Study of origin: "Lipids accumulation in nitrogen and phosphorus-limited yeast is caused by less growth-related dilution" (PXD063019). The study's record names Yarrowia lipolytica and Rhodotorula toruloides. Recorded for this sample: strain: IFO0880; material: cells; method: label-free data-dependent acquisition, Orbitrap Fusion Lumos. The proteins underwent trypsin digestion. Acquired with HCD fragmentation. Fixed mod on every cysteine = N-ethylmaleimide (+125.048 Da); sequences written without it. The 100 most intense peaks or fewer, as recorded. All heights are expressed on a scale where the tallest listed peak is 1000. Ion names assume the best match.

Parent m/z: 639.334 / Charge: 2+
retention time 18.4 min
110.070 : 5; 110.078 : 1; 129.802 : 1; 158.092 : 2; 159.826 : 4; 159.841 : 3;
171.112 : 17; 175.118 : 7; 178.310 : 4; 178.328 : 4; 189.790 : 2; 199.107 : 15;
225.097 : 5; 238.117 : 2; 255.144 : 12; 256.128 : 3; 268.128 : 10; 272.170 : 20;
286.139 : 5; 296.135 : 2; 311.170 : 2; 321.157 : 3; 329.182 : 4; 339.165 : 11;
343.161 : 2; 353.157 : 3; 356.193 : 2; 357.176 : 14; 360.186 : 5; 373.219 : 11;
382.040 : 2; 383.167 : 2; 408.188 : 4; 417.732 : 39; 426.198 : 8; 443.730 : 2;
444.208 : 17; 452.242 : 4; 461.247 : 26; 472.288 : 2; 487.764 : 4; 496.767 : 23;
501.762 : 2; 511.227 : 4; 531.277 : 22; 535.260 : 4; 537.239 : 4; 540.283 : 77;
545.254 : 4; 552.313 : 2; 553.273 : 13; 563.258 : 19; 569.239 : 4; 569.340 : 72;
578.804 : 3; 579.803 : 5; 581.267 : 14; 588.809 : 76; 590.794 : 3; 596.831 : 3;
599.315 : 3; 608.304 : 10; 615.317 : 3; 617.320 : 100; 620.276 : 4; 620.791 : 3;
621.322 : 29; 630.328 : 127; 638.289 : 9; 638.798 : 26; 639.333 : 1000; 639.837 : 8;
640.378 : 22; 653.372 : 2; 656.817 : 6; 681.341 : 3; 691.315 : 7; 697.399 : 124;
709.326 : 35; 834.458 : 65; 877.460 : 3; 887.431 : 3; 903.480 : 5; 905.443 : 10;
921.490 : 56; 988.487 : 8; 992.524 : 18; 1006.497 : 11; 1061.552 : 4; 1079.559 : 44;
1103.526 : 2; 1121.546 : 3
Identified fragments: y1 +R 175.118; y2 +P 272.170; y3 +T 373.219; y4 +V 472.288; y5 +P 569.340; y7 +GA 697.399; y8 +H 834.458; y8²⁺ 417.732; y9 +S 921.490; y9²⁺ 461.247; y10 +A 992.524; y10²⁺ 496.767; y11 +S 1079.559; y11²⁺ 540.283; y12²⁺ +P 588.809; b2 +TP 199.107; b3 +S 286.139; b4 +A 357.176; b5 +S 444.208; b6 +H 581.267; b8 +GA 709.326; b10 +PV 905.443; b11 +T 1006.497; y1-NH3 158.092; y2-NH3 255.144; y3-NH3 356.193; y5-NH3 552.313; y9-H2O 903.480; y9-H2O²⁺ 452.242; y10-H2O²⁺ 487.764; y11-H2O 1061.552; y11-H2O²⁺ 531.277; y12-H2O²⁺ 579.803; b3-H2O 268.128; b4-H2O 339.165; b5-H2O 426.198; b6-H2O 563.258; b7-H2O 620.276; b8-H2O 691.315; b10-H2O 887.431; b11-H2O 988.487; a2 171.112; a4 329.182; a6 553.273; prec-H2O²⁺ 630.328; prec²⁺ 639.333; int(SH) 225.097; int(PSA-H2O) 238.117; int(PSA) 256.128; int(ASH) 296.135; int(PSAS) 343.161; int(ASHG) 353.157; int(SASH) 383.167; int(PSASHG) 537.239; imm. H 110.070; prec²⁺ isotope 639.837
Proposed sequence: TPSASHGAPVTPR
Match confidence: 0.99
Chemical formula: C54H88N18O18 | Calculated mass: 1276.6524 Da | Intensity explained: 88% | Measured neutral mass: 1276.653 Da